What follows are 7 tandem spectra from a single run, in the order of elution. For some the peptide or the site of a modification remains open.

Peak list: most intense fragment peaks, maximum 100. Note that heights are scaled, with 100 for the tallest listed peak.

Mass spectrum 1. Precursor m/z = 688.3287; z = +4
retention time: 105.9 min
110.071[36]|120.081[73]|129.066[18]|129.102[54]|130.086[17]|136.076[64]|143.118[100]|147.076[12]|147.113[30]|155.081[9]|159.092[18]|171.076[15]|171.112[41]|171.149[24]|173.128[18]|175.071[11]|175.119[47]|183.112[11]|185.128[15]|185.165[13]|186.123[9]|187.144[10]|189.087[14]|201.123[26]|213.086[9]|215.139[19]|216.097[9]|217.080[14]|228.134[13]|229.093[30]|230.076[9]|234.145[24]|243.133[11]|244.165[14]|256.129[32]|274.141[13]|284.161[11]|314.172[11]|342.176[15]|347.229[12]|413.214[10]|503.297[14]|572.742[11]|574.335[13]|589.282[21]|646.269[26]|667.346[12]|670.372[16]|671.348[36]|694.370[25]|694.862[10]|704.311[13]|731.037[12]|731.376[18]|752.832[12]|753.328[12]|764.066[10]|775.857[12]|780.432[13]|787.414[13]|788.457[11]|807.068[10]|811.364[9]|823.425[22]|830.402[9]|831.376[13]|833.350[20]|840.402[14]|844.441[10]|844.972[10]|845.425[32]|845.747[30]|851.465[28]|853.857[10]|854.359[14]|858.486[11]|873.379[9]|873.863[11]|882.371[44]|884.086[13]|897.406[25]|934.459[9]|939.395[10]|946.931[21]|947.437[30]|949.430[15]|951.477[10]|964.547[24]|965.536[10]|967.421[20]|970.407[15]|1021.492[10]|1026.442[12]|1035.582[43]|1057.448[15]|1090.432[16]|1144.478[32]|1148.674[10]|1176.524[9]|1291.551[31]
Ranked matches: {"SSVITSLEGLGSDNVFSSHEDNHYR": 0.90}
Fragment annotation:
immonium H 110.07
immonium F 120.08
immonium Y 136.08
a2 147.08
b2 175.07
y1 175.12
internal-GLG 228.13
b3-H2O 256.13
b3 274.14
y9²⁺ 572.74
y4 589.28
y10²⁺ 646.27
b7-H2O 670.37
y5 704.31
y12²⁺ 752.83
y12²⁺ M+1 753.33
y6 833.35
y14²⁺ 853.86
y14²⁺ M+1 854.36
y15-H2O²⁺ 873.38
y15-NH3²⁺ 873.86
y15²⁺ 882.37
y17²⁺ 967.42
y7 970.41
y8 1057.45
y9 1144.48
y10 1291.55

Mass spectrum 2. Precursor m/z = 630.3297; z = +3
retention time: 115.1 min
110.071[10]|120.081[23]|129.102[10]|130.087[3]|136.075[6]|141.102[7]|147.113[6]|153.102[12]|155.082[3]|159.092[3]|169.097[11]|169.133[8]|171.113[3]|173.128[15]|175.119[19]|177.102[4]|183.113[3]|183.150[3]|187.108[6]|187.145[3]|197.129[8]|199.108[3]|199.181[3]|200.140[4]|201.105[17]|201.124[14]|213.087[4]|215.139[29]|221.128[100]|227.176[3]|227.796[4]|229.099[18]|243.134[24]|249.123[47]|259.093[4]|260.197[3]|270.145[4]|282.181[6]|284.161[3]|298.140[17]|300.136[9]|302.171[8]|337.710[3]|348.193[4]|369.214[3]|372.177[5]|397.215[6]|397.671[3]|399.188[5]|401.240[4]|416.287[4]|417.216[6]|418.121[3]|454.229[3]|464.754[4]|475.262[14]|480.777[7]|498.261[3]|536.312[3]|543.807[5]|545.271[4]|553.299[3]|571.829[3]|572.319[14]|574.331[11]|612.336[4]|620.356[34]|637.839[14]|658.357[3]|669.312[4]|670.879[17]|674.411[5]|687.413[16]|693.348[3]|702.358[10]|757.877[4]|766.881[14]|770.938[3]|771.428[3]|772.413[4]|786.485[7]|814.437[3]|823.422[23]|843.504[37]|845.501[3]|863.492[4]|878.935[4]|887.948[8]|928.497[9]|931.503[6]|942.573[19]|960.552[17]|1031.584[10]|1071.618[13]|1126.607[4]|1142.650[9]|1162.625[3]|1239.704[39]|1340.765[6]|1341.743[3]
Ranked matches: {"IELEEMGPSLDLVMRR at M+1": 0.99}
Fragment annotation:
y1 175.12
a2 215.14
b2 243.13
y5²⁺ 337.71
y9²⁺ 543.81
y10²⁺ 572.32
y11²⁺ 637.84
y5 674.41
y12-H2O²⁺ 693.35
y12²⁺ 702.36
y13-H2O²⁺ 757.88
y13²⁺ 766.88
y6-H2O 771.43
y6-NH3 772.41
y14²⁺ 823.42
y15-H2O²⁺ 878.94
y15²⁺ 887.95
y10-NH3 1126.61

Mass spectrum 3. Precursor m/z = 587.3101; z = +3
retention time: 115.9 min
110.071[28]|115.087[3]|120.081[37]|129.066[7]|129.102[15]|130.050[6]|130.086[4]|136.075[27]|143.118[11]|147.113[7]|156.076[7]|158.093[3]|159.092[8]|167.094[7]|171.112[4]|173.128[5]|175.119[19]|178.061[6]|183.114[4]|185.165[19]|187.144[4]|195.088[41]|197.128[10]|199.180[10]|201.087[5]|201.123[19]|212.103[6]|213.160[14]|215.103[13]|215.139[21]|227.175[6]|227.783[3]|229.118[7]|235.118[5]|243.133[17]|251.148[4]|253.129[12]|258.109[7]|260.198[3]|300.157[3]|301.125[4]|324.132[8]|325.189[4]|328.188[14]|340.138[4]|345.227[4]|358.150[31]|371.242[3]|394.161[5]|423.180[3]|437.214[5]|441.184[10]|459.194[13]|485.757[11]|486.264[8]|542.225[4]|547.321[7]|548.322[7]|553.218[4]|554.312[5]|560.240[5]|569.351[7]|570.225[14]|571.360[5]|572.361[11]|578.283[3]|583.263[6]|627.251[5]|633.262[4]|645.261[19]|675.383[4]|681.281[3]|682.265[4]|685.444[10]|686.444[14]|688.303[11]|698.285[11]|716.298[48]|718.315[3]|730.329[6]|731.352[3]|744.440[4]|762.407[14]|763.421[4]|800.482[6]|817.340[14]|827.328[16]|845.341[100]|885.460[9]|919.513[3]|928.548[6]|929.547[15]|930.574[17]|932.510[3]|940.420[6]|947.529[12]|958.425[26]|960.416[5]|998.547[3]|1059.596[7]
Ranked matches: {"EGHLPN[Deamidated]LLSMIHIER": 0.20, "DIEQASLAAVSQSLATR": 0.05}
Fragment annotation for the leading candidate:
immonium H 110.07
y1-NH3 158.09
y1 175.12
b3 324.13
y5-H2O²⁺ 325.19
b4 437.21
y9-H2O²⁺ 547.32
y4 554.31
y7 885.46
y8 998.55

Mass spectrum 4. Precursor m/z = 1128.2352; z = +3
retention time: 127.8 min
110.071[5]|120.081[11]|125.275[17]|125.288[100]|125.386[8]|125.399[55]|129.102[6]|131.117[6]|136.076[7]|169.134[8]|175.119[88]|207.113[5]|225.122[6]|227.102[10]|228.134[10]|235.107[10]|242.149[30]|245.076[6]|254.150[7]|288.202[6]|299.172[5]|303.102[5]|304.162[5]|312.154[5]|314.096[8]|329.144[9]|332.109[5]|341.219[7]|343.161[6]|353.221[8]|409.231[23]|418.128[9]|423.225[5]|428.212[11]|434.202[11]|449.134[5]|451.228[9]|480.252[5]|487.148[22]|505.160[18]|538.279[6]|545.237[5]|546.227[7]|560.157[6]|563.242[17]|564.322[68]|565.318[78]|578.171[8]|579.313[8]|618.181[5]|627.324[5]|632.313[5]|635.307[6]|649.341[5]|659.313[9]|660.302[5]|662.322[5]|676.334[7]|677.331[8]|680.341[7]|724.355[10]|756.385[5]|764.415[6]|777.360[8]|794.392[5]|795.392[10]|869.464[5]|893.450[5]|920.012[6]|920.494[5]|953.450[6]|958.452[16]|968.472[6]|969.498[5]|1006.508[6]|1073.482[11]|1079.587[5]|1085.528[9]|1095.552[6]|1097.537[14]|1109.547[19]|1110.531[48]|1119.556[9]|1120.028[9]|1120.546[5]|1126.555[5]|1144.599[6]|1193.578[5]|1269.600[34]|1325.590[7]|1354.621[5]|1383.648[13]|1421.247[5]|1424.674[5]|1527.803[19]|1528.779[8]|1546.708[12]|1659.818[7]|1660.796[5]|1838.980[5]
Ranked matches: {"LNAELSQLQFPEPVGVIYNPVDYAWEPHR at M+1": 0.99}
Fragment annotation:
immonium H 110.07
immonium F 120.08
immonium Y 136.08
y1 175.12
b2 228.13
internal-PVG 254.15
b3 299.17
internal-PVD 312.15
internal-PVGV 353.22
y3 409.23
internal-PEPV 423.23
b4 428.21
y4 538.28
internal-PEPVGV 579.31
y10²⁺ 635.31
y5 724.36
b7 756.39
y6 795.39
b8 869.46
y7 958.45
y17²⁺ 1006.51
y8 1073.48
y19²⁺ 1119.56
b10 1144.60
y10 1269.60
y11 1383.65
y12 1546.71
y13 1659.82

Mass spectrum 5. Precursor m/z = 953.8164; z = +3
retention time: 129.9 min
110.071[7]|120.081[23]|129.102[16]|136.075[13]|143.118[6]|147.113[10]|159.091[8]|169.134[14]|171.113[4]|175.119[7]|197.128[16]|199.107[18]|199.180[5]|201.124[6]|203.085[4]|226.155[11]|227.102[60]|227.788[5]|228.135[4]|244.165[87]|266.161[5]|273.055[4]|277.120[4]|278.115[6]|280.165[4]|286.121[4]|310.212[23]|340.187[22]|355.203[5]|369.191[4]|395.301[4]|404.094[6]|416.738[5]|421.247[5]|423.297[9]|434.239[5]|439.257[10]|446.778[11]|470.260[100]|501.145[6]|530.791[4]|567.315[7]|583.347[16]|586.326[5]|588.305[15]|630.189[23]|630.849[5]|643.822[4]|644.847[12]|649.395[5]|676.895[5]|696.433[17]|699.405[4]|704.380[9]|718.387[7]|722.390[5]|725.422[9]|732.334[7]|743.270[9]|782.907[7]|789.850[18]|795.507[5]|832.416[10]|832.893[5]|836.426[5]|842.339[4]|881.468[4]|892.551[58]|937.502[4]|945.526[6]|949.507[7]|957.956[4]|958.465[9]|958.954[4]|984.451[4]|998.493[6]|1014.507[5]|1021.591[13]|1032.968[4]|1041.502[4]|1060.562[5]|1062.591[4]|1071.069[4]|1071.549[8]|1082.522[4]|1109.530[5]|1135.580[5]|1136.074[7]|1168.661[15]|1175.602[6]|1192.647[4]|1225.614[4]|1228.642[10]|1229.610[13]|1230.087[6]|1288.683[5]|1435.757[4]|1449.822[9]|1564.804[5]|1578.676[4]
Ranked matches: {"C[Pyro-carbamidomethyl]EMPELVQHKLDDIFEPVLIPEPK": 0.75}
Fragment annotation:
immonium H 110.07
immonium F 120.08
y1-H2O 129.10
y1 147.11
internal-PV-CO 169.13
internal-PV 197.13
internal-PE-CO 199.11
y2-H2O 226.16
internal-PE 227.10
internal-VQ 228.14
y2 244.17
internal-HK 266.16
b2 273.06
internal-FE 277.12
internal-PVL 310.21
internal-PEL 340.19
y3-H2O 355.20
b3 404.09
internal-PVLI 423.30
internal-PELV 439.26
y8²⁺ 446.78
y4 470.26
b4 501.15
internal-PELVQ 567.32
y5 583.35
b5 630.19
internal-PVLIPE 649.40
y6 696.43
b12²⁺ 732.33
b6 743.27
b13²⁺ 789.85
y7 795.51
b7 842.34
y8 892.55
y16²⁺ 945.53
b16²⁺ 984.45
y9 1021.59
b17²⁺ 1032.97
b18²⁺ 1082.52
y10 1168.66
b13 1578.68

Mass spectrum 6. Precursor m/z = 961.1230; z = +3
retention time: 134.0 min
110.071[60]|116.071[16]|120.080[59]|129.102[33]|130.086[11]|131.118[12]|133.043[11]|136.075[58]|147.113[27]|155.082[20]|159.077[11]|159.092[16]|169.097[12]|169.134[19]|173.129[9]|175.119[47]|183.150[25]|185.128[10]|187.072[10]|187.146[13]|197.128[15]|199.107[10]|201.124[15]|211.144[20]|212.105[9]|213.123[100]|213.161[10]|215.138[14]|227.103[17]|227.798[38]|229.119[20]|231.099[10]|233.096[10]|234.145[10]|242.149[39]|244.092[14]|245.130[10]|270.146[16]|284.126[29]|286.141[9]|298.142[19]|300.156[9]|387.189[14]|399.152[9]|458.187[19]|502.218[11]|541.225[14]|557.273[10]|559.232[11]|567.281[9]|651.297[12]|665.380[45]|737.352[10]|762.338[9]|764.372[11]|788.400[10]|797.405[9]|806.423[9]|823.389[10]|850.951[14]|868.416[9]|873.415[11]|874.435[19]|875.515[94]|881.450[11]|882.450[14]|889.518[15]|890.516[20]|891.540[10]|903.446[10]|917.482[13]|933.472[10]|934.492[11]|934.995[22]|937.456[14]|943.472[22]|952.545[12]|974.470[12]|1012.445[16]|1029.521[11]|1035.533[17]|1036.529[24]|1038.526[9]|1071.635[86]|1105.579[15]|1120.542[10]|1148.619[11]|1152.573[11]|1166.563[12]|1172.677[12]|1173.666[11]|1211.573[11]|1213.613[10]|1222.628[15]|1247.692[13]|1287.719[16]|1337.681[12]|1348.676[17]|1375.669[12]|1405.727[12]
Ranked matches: {"DSLADMSEELC[Carbamidomethyl]PSSADTPVPLPFFVR at M+1": 0.90}
Fragment annotation:
immonium F 120.08
immonium C(cam) 133.04
y1 175.12
b3-H2O 298.14
internal-LAD 300.16
b4 387.19
internal-PSSAD 458.19
b5 502.22
y5 665.38
y15-H2O²⁺ 806.42
y7 875.52
y17-NH3²⁺ 943.47
y9 1071.64
y10 1172.68
y11 1287.72

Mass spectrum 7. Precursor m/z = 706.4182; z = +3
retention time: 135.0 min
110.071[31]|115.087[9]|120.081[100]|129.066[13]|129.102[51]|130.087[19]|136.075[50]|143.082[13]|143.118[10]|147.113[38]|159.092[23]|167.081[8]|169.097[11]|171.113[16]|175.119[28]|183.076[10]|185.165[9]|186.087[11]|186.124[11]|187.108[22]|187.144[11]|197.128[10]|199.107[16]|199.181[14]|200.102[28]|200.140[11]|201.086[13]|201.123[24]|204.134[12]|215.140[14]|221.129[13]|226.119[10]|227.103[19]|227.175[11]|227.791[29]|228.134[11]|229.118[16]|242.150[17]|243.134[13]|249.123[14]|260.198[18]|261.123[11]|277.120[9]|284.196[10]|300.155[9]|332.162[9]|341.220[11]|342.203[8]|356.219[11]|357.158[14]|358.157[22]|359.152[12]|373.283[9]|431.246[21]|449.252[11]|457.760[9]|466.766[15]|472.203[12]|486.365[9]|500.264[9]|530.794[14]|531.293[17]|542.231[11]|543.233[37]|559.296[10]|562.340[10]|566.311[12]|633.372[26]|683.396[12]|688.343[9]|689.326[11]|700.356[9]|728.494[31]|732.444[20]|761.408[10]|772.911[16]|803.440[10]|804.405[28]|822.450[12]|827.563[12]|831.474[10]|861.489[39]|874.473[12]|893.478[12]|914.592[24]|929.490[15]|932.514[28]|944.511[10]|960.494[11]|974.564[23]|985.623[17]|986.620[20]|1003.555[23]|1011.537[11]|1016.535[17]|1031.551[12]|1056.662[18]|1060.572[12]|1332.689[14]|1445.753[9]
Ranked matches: {"TPLHLAVEAQAASVLELLLK at M+1": 0.99}
Fragment annotation:
immonium H 110.07
y1-H2O 129.10
y1-NH3 130.09
y1 147.11
a2 171.11
y3²⁺ 187.14
b2 199.11
y2 260.20
a3 284.20
internal-AVE 300.16
internal-VLE 342.20
internal-LEL 356.22
y3 373.28
b8²⁺ 431.25
b4 449.25
b9-H2O²⁺ 457.76
b9²⁺ 466.77
y4 486.37
b10²⁺ 530.79
b10²⁺ M+1 531.29
b5 562.34
b11²⁺ 566.31
b6 633.37
y6 728.49
b7 732.44
y7 827.56
b8 861.49
y8 914.59
b9 932.51
y9 985.62
y9 M+1 986.62
y10 1056.66
b10 1060.57

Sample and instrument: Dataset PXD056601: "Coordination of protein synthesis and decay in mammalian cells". Species: Mus musculus. Peptides were produced with trypsin as the protease. Spectra were recorded on Orbitrap Exploris 480 using HCD fragmentation.